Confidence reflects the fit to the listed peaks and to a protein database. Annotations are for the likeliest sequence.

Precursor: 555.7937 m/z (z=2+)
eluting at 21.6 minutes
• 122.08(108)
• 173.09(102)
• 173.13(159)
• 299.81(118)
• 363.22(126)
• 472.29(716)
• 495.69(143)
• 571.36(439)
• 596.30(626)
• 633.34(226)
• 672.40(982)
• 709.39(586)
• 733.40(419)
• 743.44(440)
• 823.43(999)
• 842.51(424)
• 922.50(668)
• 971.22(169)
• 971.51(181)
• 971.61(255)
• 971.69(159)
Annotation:
596.30: y(5)
709.39: y(6)
823.43: y(7)
922.50: y(8)
Top hit: STVNINSTFK
Chance of being right: 90%
Chemical formula: C48H79N13O17; Calculated mass: 1109.5717 Da; Mass error: +1.0 ppm; Intensity explained: 36%; Cleavages seen: 4 of 9; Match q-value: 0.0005; From protein: Uncharacterized protein (SS50377_14292, V6LPT6); Protein positions: 440-449; Measured neutral mass: 1109.573 Da

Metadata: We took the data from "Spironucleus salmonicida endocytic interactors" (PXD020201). Origin (species): Spironucleus salmonicida. Recorded for this sample: extract: native anti-HA co-immunoprecipitation eluate. Proteins were proteolysed with trypsin. Recorded on Orbitrap Fusion Lumos.